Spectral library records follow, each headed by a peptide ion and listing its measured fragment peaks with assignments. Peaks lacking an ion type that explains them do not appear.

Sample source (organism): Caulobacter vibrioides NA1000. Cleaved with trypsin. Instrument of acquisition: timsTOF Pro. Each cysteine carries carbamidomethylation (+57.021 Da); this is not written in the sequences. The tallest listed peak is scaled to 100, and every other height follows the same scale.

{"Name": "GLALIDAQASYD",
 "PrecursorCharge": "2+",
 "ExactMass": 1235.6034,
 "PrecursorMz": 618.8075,
 "mass": [297.106,583.235,355.228,242.153,342.200,769.297,468.315,882.401,384.147,386.164,583.342,636.259],
 "ab": [100,93,92,80,53,39,34,29,19,19,18,18],
 "label": ["y2","y5","b4","b3","internal LID","y7","b5","y8","y3","internal DAQA","b6","y6-H2O"]}
Match confidence: 0.99